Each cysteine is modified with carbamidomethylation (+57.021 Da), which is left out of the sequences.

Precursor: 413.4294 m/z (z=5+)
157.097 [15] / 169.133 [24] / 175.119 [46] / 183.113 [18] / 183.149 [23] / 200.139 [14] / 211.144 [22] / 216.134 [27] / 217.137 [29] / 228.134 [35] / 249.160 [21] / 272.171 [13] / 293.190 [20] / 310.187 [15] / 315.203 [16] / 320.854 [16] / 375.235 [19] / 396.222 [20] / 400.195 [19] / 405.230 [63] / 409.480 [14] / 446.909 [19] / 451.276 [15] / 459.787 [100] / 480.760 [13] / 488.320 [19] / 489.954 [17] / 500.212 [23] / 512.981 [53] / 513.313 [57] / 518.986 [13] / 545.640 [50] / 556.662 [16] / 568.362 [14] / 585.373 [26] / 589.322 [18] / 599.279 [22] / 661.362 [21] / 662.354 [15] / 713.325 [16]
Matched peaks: 175.119: y1; 272.171: y2; 568.362: y5; 459.787: y8++; 518.986: y14+++; 451.276: y8-NH3++
Proposed sequence: S[+79.9663]PLMPAKPRSPPRPAKPR
Certainty: favoured
Close rivals: SPLMPAKPRS[+79.9663]PPRPAKPR - outside chance
The site of the modification is ambiguous.
Protein: Myelin-associated oligodendrocyte basic protein (Mobp, Q9D2P8) | Location: 98-115

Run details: Sample: Mus musculus. Sample details: strain: C57; material: sensorimotor cortex homogenate; treatment: monomeric alpha-synuclein (control); time: 3 months post-injection; extract: phosphopeptide enrichment (PolyMAC). Protease for the digest: trypsin. Mass spectrometer Orbitrap Fusion Lumos, fragmentation HCD.